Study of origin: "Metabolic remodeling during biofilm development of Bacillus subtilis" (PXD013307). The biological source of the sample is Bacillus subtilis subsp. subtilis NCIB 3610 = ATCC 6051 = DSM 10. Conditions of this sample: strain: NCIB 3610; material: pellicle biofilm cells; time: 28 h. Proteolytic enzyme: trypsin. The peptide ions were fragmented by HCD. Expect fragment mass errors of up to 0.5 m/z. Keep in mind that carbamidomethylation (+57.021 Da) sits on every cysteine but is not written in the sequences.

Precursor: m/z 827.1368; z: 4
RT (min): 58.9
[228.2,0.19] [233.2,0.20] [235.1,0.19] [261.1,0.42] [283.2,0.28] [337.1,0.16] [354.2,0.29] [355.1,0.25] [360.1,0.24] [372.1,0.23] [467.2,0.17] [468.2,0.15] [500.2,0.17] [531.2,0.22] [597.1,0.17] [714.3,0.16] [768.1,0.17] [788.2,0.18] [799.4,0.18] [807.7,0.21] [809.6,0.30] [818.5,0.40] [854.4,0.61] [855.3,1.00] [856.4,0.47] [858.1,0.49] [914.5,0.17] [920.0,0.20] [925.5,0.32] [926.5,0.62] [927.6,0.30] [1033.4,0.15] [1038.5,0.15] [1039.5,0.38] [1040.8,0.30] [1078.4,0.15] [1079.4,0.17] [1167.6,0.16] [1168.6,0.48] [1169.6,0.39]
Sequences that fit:
  YFPHFIASDLGTEITYFSEHNFGQQDNK (possible, 60%)
  another sequence or form (possible, 40%)
Annotated peaks: 858.1 -> y14++, 261.1 -> y2, 283.2 -> a2, 914.5 -> y15++, 1078.4 -> b9